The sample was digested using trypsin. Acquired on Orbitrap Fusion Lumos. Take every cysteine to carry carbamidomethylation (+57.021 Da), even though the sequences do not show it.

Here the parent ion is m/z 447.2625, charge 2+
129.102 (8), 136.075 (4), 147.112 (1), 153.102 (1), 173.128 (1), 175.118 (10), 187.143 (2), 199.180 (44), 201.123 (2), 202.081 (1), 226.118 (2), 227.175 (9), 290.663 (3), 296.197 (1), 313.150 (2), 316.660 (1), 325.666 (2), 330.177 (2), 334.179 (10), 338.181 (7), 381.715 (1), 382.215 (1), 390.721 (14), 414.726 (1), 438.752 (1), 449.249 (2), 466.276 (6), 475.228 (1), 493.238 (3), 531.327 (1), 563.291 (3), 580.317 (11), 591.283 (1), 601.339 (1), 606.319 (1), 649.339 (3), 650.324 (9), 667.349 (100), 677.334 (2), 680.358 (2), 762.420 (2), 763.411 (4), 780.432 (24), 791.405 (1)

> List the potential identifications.
LLSNKYR - 99%

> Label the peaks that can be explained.
y1 175.118 | y2 338.181 | y3 466.276 | y4 580.317 | y4 2+ 290.663 | y5 667.349 | y5 2+ 334.179 | y6 780.432 | y6 2+ 390.721 | b2 227.175 | y3-NH3 449.249 | y4-NH3 563.291 | y5-H2O 649.339 | y5-NH3 650.324 | y5-NH3 2+ 325.666 | y6-H2O 762.420 | y6-NH3 763.411 | y6-H2O 2+ 381.715 | b3-H2O 296.197 | a2 199.180 | precursor-NH3 2+ 438.752 | int. LS-CO 173.128 | int. LS 201.123 | int. SN 202.081 | int. SNK 330.177 | int. SNKY 493.238 | imm. Y 136.075

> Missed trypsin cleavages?
Cleavage did not occur after K5; the total is 1.

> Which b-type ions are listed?
b2.

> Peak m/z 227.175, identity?
You are looking at b2 at m/z 227.175, which corresponds to the first 2 residues (LL), charge 1+.

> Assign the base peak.
The ion observed at m/z 667.349 is y5. It represents the last 5 residues (SNKYR), charge 1+.